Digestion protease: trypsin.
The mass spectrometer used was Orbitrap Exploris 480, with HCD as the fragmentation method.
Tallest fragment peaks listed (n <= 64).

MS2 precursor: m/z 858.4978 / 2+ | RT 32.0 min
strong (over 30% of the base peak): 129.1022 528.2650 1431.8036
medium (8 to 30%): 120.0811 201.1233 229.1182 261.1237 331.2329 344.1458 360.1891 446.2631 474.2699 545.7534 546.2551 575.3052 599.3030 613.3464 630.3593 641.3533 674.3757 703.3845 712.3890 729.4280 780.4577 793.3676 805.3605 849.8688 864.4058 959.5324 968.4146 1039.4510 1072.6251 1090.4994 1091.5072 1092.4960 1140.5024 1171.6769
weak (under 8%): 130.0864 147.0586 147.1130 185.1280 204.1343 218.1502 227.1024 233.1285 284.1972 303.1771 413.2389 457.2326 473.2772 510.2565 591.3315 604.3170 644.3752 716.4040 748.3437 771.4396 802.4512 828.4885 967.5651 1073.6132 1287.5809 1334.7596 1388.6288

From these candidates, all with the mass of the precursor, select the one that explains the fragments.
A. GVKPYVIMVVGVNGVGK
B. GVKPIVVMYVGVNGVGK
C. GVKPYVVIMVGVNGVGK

Option A: GVKPYVIMVVGVNGVGK. Matched b and y fragment ions: 14 for A, 9 for B and 12 for C.

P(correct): 0.99
Labelled peaks:
| m/z | ion |
|---|---|
| 129.1022 | a2 |
| 130.0864 | y1-NH3 |
| 147.1130 | y1 |
| 204.1343 | y2 |
| 233.1285 | internal PY-CO |
| 261.1237 | internal PY |
| 360.1891 | internal PYV |
| 457.2326 | y5-NH3 |
| 473.2772 | internal PYVI |
| 474.2699 | y5 |
| 604.3170 | internal PYVIM |
| 613.3464 | b12-NH3^2+ |
| 630.3593 | y7 |
| 644.3752 | b6 |
| 703.3845 | internal PYVIMV |
| 712.3890 | y8-NH3 |
| 716.4040 | y14^2+ |
| 729.4280 | y8 |
| 780.4577 | y15^2+ |
| 828.4885 | y9 |
| 959.5324 | y10 |
| 1072.6251 | y11 |
| 1171.6769 | y12 |
| 1334.7596 | y13 |
| 1431.8036 | y14 |